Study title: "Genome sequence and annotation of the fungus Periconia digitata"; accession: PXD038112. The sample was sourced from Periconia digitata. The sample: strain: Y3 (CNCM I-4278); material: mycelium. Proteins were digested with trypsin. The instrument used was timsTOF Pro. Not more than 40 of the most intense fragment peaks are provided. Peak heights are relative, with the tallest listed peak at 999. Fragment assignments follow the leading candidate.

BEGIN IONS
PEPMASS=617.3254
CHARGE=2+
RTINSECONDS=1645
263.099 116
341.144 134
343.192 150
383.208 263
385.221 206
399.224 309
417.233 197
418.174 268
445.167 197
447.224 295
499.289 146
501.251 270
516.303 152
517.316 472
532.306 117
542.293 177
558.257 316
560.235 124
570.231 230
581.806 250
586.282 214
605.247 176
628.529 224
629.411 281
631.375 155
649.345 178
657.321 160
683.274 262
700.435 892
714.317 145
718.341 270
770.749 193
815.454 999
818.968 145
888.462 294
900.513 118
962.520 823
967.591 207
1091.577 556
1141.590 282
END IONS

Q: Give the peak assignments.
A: {"700.435": "y7", "815.454": "y8", "962.520": "y9", "1091.577": "y10", "581.806": "y11^2", "605.247": "b6", "718.341": "b7", "888.462": "b9", "499.289": "y5-17", "399.224": "y8-18^2", "447.224": "internal FDAI"}

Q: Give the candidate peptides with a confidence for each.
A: {"AAEFDAIVAQAK": "99%"}

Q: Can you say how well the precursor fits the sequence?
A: Using the theoretical m/z of 617.3273, one obtains an error of -3.1 ppm.

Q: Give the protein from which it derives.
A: OTU domain-containing protein (PDIGIT_LOCUS15788, A0A9W4UT45), residues 128 to 139.